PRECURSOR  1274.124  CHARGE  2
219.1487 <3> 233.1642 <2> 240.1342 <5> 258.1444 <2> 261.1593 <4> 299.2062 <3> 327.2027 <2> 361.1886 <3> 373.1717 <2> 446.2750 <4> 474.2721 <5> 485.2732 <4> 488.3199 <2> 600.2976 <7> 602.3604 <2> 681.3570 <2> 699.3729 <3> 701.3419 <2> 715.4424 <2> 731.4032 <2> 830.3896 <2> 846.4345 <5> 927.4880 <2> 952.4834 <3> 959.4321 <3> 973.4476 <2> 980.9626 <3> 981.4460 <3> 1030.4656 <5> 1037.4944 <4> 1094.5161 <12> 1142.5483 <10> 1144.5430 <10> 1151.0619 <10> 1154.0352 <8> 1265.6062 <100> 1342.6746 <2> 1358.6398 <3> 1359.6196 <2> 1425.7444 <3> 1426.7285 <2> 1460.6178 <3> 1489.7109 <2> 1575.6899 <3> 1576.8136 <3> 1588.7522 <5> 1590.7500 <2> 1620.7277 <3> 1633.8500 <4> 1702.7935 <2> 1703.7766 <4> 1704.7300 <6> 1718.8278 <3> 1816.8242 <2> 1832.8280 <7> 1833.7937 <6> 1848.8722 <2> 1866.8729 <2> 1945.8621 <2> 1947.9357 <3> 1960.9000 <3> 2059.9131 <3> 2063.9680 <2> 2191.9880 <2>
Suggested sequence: IFVGGIKEDTEEYNLRDYFE[Dehydrated]K
Estimated confidence: 75%
Runners-up: IFVGGIKEDTEEYNLRD[Dehydrated]YFEK - 5%; something else - 20%
The doubt is over which residue is modified.
Fragment matches for the first candidate: 258.1444 -> y2, 952.4834 -> y7, 1358.6398 -> y10, 1588.7522 -> y12, 1703.7766 -> y13, 1832.8280 -> y14, 1960.9000 -> y15, 980.9626 -> y15++, 1037.4944 -> y16++, 1094.5161 -> y18++, 261.1593 -> b2, 474.2721 -> b5, 715.4424 -> b7, 240.1342 -> y2-H2O, 233.1642 -> a2, 446.2750 -> a5, 1265.6062 -> prec-NH3++, 299.2062 -> int. GIK, 327.2027 -> int. VGGI, 361.1886 -> int. FVGG, 373.1717 -> int. KED

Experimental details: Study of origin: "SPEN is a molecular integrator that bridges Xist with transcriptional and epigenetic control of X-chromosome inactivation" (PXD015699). Taxon: Mus musculus. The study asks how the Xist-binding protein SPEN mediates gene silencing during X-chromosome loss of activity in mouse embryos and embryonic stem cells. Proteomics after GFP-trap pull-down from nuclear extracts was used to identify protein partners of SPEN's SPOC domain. The sample: material: nuclear extract; extract: GFP-trap immunoprecipitate. Digestion protease: trypsin. Fragment spectra were generated by HCD and measured on Q Exactive HF-X.